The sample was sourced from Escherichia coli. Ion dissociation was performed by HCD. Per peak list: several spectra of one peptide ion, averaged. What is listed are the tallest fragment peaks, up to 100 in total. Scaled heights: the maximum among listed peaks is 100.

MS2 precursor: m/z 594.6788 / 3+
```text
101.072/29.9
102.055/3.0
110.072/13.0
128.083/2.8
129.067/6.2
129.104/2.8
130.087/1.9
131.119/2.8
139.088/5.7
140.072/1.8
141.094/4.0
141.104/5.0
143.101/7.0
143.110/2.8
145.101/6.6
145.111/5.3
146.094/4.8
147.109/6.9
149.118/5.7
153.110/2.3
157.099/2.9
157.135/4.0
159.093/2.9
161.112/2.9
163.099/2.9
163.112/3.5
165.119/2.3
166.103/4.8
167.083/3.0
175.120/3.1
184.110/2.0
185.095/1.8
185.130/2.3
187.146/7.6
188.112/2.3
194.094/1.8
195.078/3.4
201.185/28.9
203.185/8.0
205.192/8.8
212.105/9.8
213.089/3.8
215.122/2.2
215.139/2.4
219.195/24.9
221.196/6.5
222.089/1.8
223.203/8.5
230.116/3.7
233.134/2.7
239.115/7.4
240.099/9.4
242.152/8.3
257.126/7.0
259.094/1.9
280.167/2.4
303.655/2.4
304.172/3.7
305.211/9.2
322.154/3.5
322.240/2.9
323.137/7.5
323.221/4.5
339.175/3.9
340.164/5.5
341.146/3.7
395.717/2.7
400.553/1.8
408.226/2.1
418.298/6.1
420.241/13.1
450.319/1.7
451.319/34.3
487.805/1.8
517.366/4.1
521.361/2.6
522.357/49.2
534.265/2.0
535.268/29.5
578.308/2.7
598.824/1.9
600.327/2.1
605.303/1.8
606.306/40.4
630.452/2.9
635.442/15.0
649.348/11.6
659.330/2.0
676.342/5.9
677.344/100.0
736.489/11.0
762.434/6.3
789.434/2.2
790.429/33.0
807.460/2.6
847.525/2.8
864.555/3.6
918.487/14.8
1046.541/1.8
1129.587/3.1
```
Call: (itraq8)-DDAAIQQTLAK(itraq8), 99%
Mods: an iTRAQ 8-plex tag on the N-terminus and an iTRAQ 8-plex tag on K11; Protein: Thiol:disulfide interchange protein DsbC (dsbC, P0AEG6); Protein's organism: Escherichia coli; Order not shown by the fragments: none
Fragment matches: 101.072 -> Imm-Q, 157.135 -> int(AI-CO), 185.130 -> int(AI), 187.146 -> int(TL-CO), 212.105 -> int(QT-H2O), 215.139 -> int(TL), 230.116 -> int(QT), 242.152 -> int(IQ), 257.126 -> int(QQ), 305.211 -> whole tag, 420.241 -> b1, 451.319 -> y1, 487.805 -> y6-H2O++, 522.357 -> y2, 535.268 -> b2, 578.308 -> a3, 606.306 -> b3, 635.442 -> y3, 649.348 -> a4, 659.330 -> b4-H2O, 677.344 -> b4, 736.489 -> y4, 762.434 -> a5, 790.429 -> b5, 847.525 -> y5-NH3, 864.555 -> y5, 918.487 -> b6, 1046.541 -> b7, 1129.587 -> b8-H2O